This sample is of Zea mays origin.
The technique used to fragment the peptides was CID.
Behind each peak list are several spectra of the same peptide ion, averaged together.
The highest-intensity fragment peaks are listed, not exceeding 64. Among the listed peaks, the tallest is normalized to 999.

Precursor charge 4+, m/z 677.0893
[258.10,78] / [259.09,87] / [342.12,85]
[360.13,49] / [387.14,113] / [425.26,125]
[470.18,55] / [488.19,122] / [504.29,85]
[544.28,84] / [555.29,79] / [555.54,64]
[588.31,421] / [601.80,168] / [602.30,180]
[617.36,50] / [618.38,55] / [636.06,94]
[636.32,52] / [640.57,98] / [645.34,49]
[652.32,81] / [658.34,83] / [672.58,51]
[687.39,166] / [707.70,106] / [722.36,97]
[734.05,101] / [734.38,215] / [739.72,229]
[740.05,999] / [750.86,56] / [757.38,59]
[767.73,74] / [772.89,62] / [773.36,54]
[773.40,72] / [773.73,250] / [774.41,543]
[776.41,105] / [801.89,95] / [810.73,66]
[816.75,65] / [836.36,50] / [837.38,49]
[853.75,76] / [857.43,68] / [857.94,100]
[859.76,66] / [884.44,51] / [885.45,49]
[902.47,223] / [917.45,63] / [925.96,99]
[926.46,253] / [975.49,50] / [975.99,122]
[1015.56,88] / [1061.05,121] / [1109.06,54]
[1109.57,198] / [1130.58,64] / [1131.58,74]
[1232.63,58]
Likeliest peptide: GAEETPGLVHLTHMTDLQ[Deamidated]SVYHLR
Confidence in the match: firm, 99%
Modifications: deamidation on Q18 | Monoisotopic mass: 2704.3279 Da | Matched intensity: 58%
Explained peaks:
m/z 740.05: y19^3
m/z 774.41: y6
m/z 588.31: y4
m/z 926.46: y15^2
m/z 773.73: y20^3
m/z 1109.57: y19^2
m/z 687.39: y5
m/z 425.26: y3
m/z 975.99: y16^2
m/z 488.19: b5
m/z 1061.05: y18^2
m/z 387.14: b4
m/z 707.70: y18^3
m/z 857.94: y14^2
m/z 259.09: internal-EE
m/z 504.29: internal-PGLVH
m/z 258.10: b3
m/z 1131.58: y9
m/z 859.76: y22^3
m/z 816.75: y21^3
m/z 917.45: y15-H2O^2
m/z 757.38: y6-NH3
m/z 1232.63: y10
m/z 750.86: y12^2
m/z 470.18: b5-H2O
m/z 672.58: prec-H2O^4
m/z 836.36: b16-H2O^2
m/z 885.45: y7-H2O